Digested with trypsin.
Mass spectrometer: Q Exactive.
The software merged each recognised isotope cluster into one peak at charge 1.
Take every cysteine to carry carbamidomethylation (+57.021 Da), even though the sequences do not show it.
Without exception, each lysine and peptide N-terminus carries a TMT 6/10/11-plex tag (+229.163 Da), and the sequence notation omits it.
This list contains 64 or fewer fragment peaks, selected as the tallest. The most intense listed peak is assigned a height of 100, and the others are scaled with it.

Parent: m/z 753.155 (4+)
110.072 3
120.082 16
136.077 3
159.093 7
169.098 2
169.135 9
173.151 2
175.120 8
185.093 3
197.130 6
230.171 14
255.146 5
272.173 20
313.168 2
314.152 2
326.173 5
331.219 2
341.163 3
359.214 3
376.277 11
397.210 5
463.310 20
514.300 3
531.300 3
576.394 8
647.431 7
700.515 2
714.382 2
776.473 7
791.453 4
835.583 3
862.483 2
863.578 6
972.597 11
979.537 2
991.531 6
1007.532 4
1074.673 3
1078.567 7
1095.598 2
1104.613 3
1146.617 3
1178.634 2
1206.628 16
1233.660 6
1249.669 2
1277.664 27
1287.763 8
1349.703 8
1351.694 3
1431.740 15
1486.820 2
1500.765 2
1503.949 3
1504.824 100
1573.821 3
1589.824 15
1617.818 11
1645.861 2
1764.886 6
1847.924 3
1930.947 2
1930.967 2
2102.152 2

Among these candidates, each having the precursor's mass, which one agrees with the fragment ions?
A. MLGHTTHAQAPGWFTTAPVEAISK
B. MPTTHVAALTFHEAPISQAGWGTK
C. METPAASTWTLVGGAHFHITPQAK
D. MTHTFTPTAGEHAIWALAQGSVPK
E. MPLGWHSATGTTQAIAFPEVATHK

Best fit: A
In terms of matched b and y ions, the counts are 13 for A, 1 for B, 2 for C, 1 for D and 2 for E.

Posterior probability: 99%
Fragment ions:
376.277 → y(1) +K
463.310 → y(2) +S
576.394 → y(3) +I
647.431 → y(4) +A
776.473 → y(5) +E
972.597 → y(7) +PV
1007.532 → b(7)
1078.567 → b(8) +A
1206.628 → b(9) +Q
1277.664 → b(10) +A
1431.740 → b(12) +PG
1617.818 → b(13) +W
1764.886 → b(14) +F
1847.924 → b(15)-H2O
979.537 → a(7)
1178.634 → a(9)
1249.669 → a(10)
1589.824 → a(13)
326.173 → int. PVE
341.163 → int. PGW
397.210 → int. APVE
110.072 → H immonium
120.082 → F immonium
159.093 → W immonium
230.171 → intact tag